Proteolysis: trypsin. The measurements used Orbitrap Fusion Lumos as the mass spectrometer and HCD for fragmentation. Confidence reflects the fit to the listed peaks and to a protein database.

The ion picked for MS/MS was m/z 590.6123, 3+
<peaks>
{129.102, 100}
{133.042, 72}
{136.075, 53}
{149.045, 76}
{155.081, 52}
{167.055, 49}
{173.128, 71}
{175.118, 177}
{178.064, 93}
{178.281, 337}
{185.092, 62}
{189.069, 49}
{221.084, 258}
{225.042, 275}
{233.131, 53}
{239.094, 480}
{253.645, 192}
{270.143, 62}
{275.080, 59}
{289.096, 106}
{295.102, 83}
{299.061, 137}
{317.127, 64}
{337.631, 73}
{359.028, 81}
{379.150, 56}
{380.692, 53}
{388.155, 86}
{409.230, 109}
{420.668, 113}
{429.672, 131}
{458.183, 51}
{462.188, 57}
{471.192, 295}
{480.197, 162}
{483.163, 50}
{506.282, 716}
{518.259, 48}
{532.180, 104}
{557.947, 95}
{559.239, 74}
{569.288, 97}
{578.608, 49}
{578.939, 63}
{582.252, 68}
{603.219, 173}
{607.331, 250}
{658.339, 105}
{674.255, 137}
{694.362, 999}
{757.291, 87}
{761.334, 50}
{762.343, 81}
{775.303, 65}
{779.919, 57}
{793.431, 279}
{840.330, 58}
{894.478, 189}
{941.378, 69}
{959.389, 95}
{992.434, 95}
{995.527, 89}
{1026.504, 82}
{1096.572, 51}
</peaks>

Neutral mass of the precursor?
1768.815 Da = 3 × (m/z − 1.00728).

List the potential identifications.
C(+57.02)QDQAATTTVSTPPHR
Probability: 99%

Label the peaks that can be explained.
175.118 [y1]; 409.230 [y3]; 506.282 [y4]; 253.645 [y4(2+)]; 607.331 [y5]; 694.362 [y6]; 793.431 [y7]; 894.478 [y8]; 995.527 [y9]; 1096.572 [y10]; 289.096 [b2]; 532.180 [b4]; 603.219 [b5]; 674.255 [b6]; 775.303 [b7]; 757.291 [b7-H2O]; 959.389 [b9-H2O]; 133.042 [a1]

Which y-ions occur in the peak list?
y1, y3, y4, y5, y6, y7, y8, y9 and y10.